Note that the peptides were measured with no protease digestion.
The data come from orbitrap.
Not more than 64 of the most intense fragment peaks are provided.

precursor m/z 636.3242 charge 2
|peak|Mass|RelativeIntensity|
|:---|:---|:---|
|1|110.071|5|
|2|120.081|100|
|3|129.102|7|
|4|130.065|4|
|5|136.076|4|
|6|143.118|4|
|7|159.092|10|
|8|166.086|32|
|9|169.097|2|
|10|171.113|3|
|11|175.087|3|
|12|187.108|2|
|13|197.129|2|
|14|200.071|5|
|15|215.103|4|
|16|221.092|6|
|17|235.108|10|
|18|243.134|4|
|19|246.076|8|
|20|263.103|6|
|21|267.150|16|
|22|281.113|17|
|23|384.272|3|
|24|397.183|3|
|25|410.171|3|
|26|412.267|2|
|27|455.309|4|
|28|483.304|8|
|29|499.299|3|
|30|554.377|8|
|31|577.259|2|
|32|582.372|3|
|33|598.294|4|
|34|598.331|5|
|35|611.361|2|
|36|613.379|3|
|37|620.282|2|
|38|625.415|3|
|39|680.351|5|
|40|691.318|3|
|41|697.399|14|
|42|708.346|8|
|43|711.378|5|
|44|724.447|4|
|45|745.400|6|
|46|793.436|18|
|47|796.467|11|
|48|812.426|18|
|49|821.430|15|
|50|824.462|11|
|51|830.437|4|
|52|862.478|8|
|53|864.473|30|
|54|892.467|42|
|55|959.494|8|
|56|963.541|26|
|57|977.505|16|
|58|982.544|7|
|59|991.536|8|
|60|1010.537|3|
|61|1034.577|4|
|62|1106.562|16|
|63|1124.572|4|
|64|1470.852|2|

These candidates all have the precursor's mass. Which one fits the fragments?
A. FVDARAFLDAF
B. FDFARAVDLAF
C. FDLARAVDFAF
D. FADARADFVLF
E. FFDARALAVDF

(E)
Per candidate, the matched b and y ions number 3 for A, 7 for B, 5 for C, 4 for D and 11 for E.

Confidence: 99%
Assignments: 120.08 immonium F | 892.47 b8 | 166.09 y1 | 864.47 a8 | 963.54 a9 | 793.44 a7 | 281.11 y2 | 267.15 a2 | 1106.56 b10 | 977.51 y9 | 821.43 b7 | 991.54 b9 | 862.48 y8 | 708.35 b6 | 959.49 y9-H2O | 263.10 y2-H2O | 680.35 a6 | 1124.57 y10 | 143.12 internal AV-CO | 215.10 internal VD | 691.32 b6-NH3 | 410.17 b3 | 171.11 internal AV | 412.27 internal ARAL | 187.11 internal VD-CO | 620.28 b5-NH3